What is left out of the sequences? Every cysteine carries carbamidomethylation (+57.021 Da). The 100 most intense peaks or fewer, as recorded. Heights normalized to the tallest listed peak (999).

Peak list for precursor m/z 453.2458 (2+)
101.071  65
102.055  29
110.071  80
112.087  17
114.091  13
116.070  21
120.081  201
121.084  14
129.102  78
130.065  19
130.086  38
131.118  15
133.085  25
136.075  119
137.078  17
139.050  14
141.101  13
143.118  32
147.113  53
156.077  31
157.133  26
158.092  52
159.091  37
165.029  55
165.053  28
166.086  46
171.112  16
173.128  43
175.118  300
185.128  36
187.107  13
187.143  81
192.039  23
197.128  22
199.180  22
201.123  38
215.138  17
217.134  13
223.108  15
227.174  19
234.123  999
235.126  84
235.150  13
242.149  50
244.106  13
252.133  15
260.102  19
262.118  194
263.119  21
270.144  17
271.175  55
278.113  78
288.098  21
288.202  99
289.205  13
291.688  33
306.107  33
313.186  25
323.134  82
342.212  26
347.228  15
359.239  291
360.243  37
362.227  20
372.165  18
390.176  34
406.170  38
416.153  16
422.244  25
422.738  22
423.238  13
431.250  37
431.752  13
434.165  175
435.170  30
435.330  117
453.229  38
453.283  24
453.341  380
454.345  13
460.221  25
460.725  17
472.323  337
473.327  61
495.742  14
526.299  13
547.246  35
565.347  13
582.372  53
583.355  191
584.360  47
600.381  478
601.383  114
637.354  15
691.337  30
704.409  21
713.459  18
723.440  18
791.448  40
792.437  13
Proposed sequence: IQAM[Oxidation]SALR
Certainty: high, 85%
Modified residues: oxidation on M4
Theoretical neutral mass: 904.4800 Da
Precursor error: -3.3 ppm
Bond coverage: 6 of 7
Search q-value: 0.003
Protein's organism: Homo sapiens
Observed mass: 904.477 Da
Peptide ends: one end was not made by the enzyme
Order not fixed by the main ion series: I1-Q2
Peaks accounted for:
y1 175.118
y3 359.239
y2 288.202
immonium Q 101.071
y2-NH3 271.175
y1-NH3 158.092
b2 242.149
y3 isotope 360.243
y3-NH3 342.212
b3 313.186
b4 460.221
immonium R-NH3 112.087
y2 isotope 289.205

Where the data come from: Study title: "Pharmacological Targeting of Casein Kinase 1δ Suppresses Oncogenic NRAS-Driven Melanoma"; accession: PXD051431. The sample was obtained from Homo sapiens. Experimental condition: material: cells; treatment: bait: FLAG-S-USP46; extract: tandem affinity purification (anti-FLAG then S-protein). The digest was prepared with trypsin. Acquisition: HCD on Q Exactive.